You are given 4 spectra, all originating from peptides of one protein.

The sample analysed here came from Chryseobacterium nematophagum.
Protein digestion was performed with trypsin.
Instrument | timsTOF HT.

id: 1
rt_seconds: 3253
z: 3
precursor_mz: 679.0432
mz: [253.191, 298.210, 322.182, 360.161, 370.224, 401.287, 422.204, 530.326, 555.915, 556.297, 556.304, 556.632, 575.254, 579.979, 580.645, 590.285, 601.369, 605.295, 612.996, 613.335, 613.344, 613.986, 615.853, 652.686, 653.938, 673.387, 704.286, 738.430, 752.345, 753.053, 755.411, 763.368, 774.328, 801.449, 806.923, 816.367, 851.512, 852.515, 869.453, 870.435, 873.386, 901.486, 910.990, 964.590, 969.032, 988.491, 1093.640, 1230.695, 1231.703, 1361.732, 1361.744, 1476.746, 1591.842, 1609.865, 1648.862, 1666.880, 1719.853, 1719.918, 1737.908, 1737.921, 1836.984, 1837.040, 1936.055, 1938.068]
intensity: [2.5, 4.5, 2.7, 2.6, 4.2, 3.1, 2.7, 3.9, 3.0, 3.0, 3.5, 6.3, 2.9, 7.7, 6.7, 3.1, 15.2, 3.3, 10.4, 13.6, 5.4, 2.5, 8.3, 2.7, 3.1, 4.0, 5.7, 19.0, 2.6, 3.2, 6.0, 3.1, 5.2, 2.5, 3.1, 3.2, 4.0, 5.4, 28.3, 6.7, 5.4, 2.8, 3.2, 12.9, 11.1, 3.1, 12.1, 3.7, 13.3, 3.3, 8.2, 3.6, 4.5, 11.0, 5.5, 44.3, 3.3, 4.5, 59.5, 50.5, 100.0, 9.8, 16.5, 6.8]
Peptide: VVVAGTFMHELIHAEILR
P(correct): 99%
Also possible: n/a
Fragment assignments: [(298.210, "b3"), (401.287, "y3"), (530.326, "y4"), (579.979, "y15(3+)"), (601.369, "y5"), (612.996, "y16(3+)"), (613.335, "y16(3+) M+1"), (615.853, "y10(2+)"), (738.430, "y6"), (851.512, "y7"), (869.453, "y15(2+)"), (964.590, "y8"), (1093.640, "y9"), (1230.695, "y10"), (1361.732, "y11"), (1591.842, "y13-H2O"), (1609.865, "y13"), (1648.862, "y14-H2O"), (1666.880, "y14"), (1719.918, "y15-H2O"), (1737.908, "y15"), (1836.984, "y16"), (1936.055, "y17")]

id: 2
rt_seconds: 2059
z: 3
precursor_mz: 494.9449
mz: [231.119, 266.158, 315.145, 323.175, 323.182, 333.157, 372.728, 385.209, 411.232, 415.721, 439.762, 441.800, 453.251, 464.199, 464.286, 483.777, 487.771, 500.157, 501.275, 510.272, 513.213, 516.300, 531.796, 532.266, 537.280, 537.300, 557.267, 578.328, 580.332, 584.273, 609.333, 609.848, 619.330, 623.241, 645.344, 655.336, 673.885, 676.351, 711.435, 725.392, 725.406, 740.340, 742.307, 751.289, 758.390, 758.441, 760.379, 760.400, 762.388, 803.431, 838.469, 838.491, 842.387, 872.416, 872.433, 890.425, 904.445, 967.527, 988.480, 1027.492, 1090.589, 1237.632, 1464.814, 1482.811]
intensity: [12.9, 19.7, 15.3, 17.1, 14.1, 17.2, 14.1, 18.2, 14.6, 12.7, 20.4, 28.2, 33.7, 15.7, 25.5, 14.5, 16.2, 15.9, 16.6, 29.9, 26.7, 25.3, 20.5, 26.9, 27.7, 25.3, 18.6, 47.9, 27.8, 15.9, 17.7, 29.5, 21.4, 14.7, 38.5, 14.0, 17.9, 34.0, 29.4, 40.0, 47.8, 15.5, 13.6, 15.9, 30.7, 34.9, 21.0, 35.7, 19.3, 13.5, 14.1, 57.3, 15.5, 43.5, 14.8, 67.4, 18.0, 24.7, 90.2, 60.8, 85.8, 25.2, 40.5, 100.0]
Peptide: HKHIELFNAFVK
P(correct): 99%
Also possible: n/a
Fragment assignments: [(266.158, "b2"), (323.175, "b5(2+)"), (333.157, "internal-FNA"), (385.209, "b3-H2O"), (411.232, "y7-NH3(2+)"), (453.251, "b7(2+)"), (464.286, "y4"), (501.275, "b8-H2O(2+)"), (510.272, "b8(2+)"), (516.300, "b4"), (531.796, "y9-H2O(2+)"), (537.280, "b9-NH3(2+)"), (578.328, "y5"), (609.333, "y10(2+)"), (619.330, "b10(2+)"), (645.344, "b5"), (725.392, "y6"), (758.441, "b6"), (838.491, "y7"), (967.527, "y8"), (1090.589, "b9"), (1237.632, "b10"), (1482.811, "precursor")]

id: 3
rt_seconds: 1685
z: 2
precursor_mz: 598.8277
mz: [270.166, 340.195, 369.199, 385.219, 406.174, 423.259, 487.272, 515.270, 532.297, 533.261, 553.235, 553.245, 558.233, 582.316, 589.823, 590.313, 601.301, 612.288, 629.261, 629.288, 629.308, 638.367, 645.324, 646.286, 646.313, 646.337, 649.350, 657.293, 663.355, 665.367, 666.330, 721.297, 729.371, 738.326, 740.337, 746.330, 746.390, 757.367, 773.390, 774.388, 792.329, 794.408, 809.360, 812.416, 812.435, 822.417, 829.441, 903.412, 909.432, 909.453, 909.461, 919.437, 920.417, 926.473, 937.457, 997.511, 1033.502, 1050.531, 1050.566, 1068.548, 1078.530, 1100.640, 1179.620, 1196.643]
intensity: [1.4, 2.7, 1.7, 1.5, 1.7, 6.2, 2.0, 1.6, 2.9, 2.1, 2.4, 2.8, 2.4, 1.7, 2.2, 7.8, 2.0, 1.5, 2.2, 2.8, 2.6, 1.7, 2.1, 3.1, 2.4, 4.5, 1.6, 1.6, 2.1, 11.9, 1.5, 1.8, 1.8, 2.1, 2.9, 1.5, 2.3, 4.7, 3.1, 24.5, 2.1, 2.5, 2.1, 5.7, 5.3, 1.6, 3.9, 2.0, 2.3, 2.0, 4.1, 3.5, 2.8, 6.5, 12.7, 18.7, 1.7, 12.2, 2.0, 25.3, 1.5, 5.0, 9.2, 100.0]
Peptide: KAANFNQYLK
P(correct): 99%
Also possible: n/a
Fragment assignments: [(385.219, "b4"), (406.174, "internal-NQY"), (423.259, "y3"), (515.270, "b5-NH3"), (532.297, "b5"), (589.823, "precursor-H2O(2+)"), (590.313, "precursor-NH3(2+)"), (629.308, "b6-NH3"), (646.337, "b6"), (665.367, "y5"), (746.390, "a7"), (757.367, "b7-NH3"), (774.388, "b7"), (812.435, "y6"), (909.453, "y7-NH3"), (909.461, "a8"), (919.437, "b8-H2O"), (920.417, "b8-NH3"), (926.473, "y7"), (937.457, "b8"), (997.511, "y8"), (1033.502, "b9-NH3"), (1050.531, "b9"), (1068.548, "y9"), (1196.643, "precursor")]

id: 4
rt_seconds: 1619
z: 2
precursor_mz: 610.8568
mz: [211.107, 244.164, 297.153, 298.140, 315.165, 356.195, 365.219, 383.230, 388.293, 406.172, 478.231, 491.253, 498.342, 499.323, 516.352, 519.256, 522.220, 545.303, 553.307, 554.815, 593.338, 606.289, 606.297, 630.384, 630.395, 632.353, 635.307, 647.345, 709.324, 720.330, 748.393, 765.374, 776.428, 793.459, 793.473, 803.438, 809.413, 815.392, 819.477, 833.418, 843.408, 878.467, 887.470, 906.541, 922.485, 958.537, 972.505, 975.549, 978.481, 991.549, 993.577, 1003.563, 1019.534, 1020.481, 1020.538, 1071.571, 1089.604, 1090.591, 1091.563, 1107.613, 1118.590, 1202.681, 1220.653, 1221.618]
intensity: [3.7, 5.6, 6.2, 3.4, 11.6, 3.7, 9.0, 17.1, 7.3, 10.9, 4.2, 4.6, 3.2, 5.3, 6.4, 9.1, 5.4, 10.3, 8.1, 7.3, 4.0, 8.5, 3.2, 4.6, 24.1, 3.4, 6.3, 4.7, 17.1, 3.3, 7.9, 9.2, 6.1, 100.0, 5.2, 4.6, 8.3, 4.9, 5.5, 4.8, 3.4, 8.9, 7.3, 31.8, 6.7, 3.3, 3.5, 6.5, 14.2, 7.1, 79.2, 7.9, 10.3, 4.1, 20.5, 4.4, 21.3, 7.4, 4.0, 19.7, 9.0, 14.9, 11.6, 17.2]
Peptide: LNSIYNQIKK
P(correct): 99%
Also possible: n/a
Fragment assignments: [(211.107, "b2-NH3"), (298.140, "b3-NH3"), (315.165, "b3"), (356.195, "internal-NQI"), (388.293, "y3"), (406.172, "internal-YNQ"), (478.231, "internal-NSIY"), (498.342, "y4-H2O"), (499.323, "y4-NH3"), (516.352, "y4"), (519.256, "internal-IYNQ"), (545.303, "y9-H2O(2+)"), (630.395, "y5"), (776.428, "y6-NH3"), (793.459, "y6"), (833.418, "b7"), (906.541, "y7"), (993.577, "y8"), (1089.604, "y9-H2O"), (1090.591, "y9-NH3"), (1107.613, "y9")]

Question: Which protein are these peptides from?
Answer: Uncharacterized protein (D1632_10240, A0A3M7LB22).

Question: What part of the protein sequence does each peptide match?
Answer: LNSIYNQIKK (398-407), KAANFNQYLK (407-416), VVVAGTFMHELIHAEILR (467-484), HKHIELFNAFVK (508-519).

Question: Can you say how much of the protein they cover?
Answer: 8% of the sequence (49 out of 596 residues).